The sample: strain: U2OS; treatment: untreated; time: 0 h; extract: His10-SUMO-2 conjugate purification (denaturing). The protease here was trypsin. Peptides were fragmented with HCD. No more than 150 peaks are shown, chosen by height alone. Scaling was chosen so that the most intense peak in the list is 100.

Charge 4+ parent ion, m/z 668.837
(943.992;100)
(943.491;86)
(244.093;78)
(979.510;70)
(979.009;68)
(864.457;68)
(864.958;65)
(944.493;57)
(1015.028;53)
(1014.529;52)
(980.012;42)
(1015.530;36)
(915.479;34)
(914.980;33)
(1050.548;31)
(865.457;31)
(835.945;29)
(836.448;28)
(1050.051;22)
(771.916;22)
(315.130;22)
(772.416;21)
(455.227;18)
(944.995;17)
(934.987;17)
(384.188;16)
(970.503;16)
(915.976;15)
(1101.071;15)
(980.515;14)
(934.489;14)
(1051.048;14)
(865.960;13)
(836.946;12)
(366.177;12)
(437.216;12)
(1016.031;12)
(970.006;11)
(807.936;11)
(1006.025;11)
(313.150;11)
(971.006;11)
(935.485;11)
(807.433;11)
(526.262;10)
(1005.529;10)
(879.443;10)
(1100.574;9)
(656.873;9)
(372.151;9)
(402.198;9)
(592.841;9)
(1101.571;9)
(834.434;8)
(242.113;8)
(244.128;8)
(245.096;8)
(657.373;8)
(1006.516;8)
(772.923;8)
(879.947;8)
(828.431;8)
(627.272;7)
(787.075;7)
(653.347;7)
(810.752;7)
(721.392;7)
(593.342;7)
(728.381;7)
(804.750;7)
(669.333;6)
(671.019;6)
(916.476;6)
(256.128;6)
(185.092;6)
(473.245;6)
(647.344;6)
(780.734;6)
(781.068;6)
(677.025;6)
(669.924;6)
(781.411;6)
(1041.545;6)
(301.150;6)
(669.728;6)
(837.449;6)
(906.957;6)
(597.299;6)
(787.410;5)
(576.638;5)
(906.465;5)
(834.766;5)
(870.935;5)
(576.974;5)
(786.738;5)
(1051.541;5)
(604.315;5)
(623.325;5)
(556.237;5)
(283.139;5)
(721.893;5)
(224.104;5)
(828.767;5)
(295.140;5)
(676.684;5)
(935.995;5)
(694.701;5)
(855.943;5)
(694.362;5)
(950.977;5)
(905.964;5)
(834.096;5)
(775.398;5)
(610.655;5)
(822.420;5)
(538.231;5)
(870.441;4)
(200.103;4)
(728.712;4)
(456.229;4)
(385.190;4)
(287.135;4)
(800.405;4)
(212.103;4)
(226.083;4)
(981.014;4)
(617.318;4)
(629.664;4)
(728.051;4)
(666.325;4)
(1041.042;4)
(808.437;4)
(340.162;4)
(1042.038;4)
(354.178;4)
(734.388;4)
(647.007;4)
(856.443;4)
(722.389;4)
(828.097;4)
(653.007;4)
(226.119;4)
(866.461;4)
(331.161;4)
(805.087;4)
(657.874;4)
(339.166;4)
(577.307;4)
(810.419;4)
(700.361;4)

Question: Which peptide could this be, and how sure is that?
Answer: [+43.0058]-EAAGTTAAAGTGGATEQPPRHREHKK (0.99)

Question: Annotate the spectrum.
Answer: 200.103 = int(AAG), 226.083 = b2-H2O, 226.119 = int(QP), 244.093 = b2, 244.128 = int(TAA), 245.096 = b2 M+1, 287.135 = a3, 301.150 = int(AAGT), 315.130 = b3, 331.161 = int(AGTT), 372.151 = b4, 556.237 = b6-H2O, 576.638 = y15+++, 576.974 = y15+++ M+1, 577.307 = y15+++ M+2, 592.841 = y9++, 593.342 = y9++ M+1, 627.272 = b7-H2O, 653.007 = y18+++, 653.347 = y18+++ M+1, 656.873 = y10++, 657.373 = y10++ M+1, 657.874 = y10++ M+2, 676.684 = y19+++, 700.361 = y20+++, 721.392 = y11++, 721.893 = y11++ M+1, 722.389 = y11++ M+2, 771.916 = y12++, 772.416 = y12++ M+1, 772.923 = y12++ M+2, 786.738 = y23+++, 787.075 = y23+++ M+1, 787.410 = y23+++ M+2, 807.433 = y13++, 807.936 = y13++ M+1, 808.437 = y13++ M+2, 810.419 = y24+++, 810.752 = y24+++ M+1, 834.096 = y25+++, 834.434 = y25+++ M+1, 834.766 = y25+++ M+2, 835.945 = y14++, 836.448 = y14++ M+1, 836.946 = y14++ M+2, 837.449 = y14++ M+3, 855.943 = y15-NH3++, 856.443 = y15-NH3++ M+1, 864.457 = y15++, 864.958 = y15++ M+1, 865.457 = y15++ M+2, 865.960 = y15++ M+3, 914.980 = y16++, 915.479 = y16++ M+1, 915.976 = y16++ M+2, 916.476 = y16++ M+3, 934.489 = y17-H2O++, 934.987 = y17-H2O++ M+1, 935.485 = y17-H2O++ M+2, 935.995 = y17-H2O++ M+3, 943.491 = y17++, 943.992 = y17++ M+1, 944.493 = y17++ M+2, 944.995 = y17++ M+3, 970.006 = y18-H2O++, 970.503 = y18-NH3++, 971.006 = y18-NH3++ M+1, 979.009 = y18++, 979.510 = y18++ M+1, 980.012 = y18++ M+2, 980.515 = y18++ M+3, 1005.529 = y19-H2O++, 1006.025 = y19-H2O++ M+1, 1014.529 = y19++, 1015.028 = y19++ M+1, 1015.530 = y19++ M+2, 1016.031 = y19++ M+3, 1041.042 = y20-H2O++, 1041.545 = y20-H2O++ M+1, 1042.038 = y20-H2O++ M+2, 1050.051 = y20++, 1050.548 = y20++ M+1, 1051.048 = y20++ M+2, 1051.541 = y20++ M+3, 1100.574 = y21++, 1101.071 = y21++ M+1, 1101.571 = y21++ M+2

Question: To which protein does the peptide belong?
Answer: U4/U6.U5 tri-snRNP-associated protein 1 (SART1, O43290), residues 12 to 37.

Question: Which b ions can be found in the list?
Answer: b2, b3 and b4.

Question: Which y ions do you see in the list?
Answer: y9, y10, y11, y12, y13, y14, y15, y16, y17, y18, y19, y20, y21, y23, y24 and y25.

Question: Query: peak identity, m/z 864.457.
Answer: Peak at m/z 864.457, assigned y15++: the last 15 residues (GGATEQPPRHREHKK), charge 2+.